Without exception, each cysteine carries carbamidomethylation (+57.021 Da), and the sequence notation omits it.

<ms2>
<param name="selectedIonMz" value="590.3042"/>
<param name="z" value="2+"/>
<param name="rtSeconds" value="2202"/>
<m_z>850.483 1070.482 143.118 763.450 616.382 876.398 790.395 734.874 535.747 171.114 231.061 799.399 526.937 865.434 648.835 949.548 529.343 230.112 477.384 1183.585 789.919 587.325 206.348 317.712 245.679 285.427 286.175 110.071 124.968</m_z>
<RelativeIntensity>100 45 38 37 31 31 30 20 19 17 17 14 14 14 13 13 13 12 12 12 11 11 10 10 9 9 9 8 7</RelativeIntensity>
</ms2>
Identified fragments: y4 = 529.343, y5 = 616.382, y6 = 763.450, y7 = 850.483, y8 = 949.548, b2 = 231.061
Possible sequences:
  DDVSFSQLLR [almost certain]
Theoretical neutral mass: 1178.5932 Da; Mass error: +0.6 ppm; Intensity explained: 36%; Backbone bonds with an ion: 5 of 9; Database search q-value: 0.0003; Protein's organism: Ferrimicrobium acidiphilum

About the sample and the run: Sample: Ferrimicrobium acidiphilum DSM 19497. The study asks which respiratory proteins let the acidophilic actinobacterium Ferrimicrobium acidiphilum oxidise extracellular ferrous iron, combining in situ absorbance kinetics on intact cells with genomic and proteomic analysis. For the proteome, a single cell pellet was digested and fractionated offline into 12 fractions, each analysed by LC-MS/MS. Conditions of this sample: strain: DSM 19497; material: cells. Enzyme used for proteolysis: trypsin. Instrument: Orbitrap Fusion (fragmentation by HCD).